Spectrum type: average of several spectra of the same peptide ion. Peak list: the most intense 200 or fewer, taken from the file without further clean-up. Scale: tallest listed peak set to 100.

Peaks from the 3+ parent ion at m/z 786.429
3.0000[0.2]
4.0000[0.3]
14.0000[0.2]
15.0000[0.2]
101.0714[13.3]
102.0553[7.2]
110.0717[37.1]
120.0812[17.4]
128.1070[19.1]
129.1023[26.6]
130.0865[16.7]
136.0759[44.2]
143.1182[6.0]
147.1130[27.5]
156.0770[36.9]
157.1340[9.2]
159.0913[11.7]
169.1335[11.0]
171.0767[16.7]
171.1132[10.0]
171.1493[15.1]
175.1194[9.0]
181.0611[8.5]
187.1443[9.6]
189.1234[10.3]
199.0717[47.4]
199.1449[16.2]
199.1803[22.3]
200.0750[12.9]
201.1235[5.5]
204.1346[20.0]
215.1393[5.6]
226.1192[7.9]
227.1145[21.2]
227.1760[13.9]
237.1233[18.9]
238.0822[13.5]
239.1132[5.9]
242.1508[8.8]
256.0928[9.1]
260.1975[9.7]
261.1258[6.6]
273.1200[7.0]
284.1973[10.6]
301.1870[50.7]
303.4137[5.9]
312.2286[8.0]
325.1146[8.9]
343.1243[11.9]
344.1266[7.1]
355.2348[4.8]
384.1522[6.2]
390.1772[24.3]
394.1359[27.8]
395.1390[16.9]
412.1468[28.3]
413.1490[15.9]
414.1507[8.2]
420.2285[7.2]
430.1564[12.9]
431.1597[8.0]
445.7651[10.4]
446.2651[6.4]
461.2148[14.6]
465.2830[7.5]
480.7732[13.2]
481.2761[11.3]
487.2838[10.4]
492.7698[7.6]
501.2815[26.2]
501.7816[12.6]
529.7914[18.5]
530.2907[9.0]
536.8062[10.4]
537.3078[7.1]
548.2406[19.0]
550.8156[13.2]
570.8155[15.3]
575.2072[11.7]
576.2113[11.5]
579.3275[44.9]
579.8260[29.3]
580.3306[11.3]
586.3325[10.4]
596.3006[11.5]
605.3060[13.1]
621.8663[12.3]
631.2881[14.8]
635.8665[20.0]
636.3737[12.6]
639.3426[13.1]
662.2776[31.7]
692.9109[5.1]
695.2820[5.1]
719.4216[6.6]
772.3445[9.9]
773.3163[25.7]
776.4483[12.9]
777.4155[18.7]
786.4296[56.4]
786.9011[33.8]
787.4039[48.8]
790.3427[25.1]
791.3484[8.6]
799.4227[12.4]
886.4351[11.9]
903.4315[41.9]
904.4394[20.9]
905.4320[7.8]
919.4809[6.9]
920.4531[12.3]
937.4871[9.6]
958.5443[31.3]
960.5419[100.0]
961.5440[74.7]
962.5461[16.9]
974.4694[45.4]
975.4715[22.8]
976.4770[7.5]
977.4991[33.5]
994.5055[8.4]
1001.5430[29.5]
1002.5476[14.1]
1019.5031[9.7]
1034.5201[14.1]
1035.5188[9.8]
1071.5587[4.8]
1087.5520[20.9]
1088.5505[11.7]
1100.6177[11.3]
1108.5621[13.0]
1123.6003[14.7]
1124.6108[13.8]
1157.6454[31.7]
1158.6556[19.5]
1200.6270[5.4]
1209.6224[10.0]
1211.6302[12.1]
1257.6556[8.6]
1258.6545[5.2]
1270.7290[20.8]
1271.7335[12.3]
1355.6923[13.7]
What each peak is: 101.0714 Q immonium | 110.0717 H immonium | 136.0759 Y immonium | 156.0770 y1 | 171.1493 a2 | 199.1449 b2 | 227.1145 y2 | 273.1200 int NSA | 284.1973 int GLL | 312.2286 b3 | 355.2348 int GLLA | 390.1772 y3 | 461.2148 y4 | 492.7698 b10-NH3^2 | 501.2815 b10^2 | 501.7816 b10^2 iso1 | 548.2406 y5 | 550.8156 b11^2 | 570.8155 b12-NH3^2 | 579.3275 b12^2 | 579.8260 b12^2 iso1 | 580.3306 b12^2 iso2 | 635.8665 b13^2 | 636.3737 b13^2 iso1 | 719.4216 b7 | 772.3445 y7-H2O | 773.3163 y7-NH3 | 776.4483 b8 | 786.4296 precursor^3 | 790.3427 y7 | 791.3484 y7 iso1 | 903.4315 y8 | 904.4394 y8 iso1 | 905.4320 y8 iso2 | 974.4694 y9 | 975.4715 y9 iso1 | 976.4770 y9 iso2 | 1001.5430 b10 | 1002.5476 b10 iso1 | 1071.5587 y21-NH3^2 | 1087.5520 y10 | 1088.5505 y10 iso1 | 1100.6177 b11 | 1157.6454 b12 | 1158.6556 b12 iso1 | 1200.6270 y11 | 1257.6556 y12 | 1258.6545 y12 iso1 | 1270.7290 b13 | 1271.7335 b13 iso1
Peptide matches:
- VVLVHGNGPQVGLLALQNSAYAH [99%]
Mods: none | Chemical formula: C106H169N31O30 | Calculated mass: 2356.2652 Da | Intensity explained: 40% | Backbone bonds with an ion: 16 of 22 | Stretches of unproven order: V4-N7, P9-Q10, Q17-N18

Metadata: The sample under study is from Escherichia coli. For these spectra the fragmentation method was HCD.